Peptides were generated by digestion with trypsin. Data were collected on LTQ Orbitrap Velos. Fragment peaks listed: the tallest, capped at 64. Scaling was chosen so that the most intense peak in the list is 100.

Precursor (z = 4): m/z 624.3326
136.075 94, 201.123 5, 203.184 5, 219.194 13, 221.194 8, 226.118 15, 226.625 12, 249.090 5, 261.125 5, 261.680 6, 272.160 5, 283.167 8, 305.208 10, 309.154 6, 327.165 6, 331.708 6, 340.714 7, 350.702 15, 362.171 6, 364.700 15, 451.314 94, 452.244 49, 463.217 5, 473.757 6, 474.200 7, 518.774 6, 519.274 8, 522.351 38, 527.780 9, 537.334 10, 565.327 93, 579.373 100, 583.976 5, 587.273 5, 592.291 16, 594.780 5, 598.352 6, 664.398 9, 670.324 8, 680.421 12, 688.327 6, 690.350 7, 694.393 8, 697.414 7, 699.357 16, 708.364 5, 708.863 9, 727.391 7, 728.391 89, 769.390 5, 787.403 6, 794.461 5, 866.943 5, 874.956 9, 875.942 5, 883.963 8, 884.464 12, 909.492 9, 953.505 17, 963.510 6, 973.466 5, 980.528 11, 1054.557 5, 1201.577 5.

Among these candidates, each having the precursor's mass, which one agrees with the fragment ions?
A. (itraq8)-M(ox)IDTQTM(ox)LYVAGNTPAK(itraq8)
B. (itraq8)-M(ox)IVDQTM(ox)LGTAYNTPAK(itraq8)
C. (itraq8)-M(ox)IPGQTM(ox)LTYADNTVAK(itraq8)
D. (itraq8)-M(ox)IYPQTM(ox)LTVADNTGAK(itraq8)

Option D, (itraq8)-M(ox)IYPQTM(ox)LTVADNTGAK(itraq8). The counts of b and y ions that match are 5 for A, 6 for B, 5 for C and 16 for D.

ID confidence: confident, 99%
Peak assignments:
- y(1), 451.314
- y(2), 522.351
- y(2)(2+), 261.680
- y(3), 579.373
- y(4), 680.421
- y(4)(2+), 340.714
- y(5), 794.461
- y(6), 909.492
- y(7), 980.528
- y(14)(2+), 883.963
- b(1), 452.244
- b(2), 565.327
- b(3), 728.391
- b(5), 953.505
- b(6), 1054.557
- b(7), 1201.577
- y(4)-18(2+), 331.708
- y(7)-17, 963.510
- y(14)-18(2+), 874.956
- b(3)-64, 664.398
- a(2), 537.334
- int. TV, 201.123
- int. PQ, 226.118
- int. TM(ox), 249.090
- int. M(ox)L, 261.125
- int. TVA, 272.160
- int. PQT-18, 309.154
- int. PQT, 327.165
- int. TM(ox)L, 362.171
- int. TM(ox)LT, 463.217
- int. PQTM(ox), 474.200
- int. PQTM(ox)LT, 688.327
- immonium Y, 136.075
- y(14)(2+) isotope, 884.464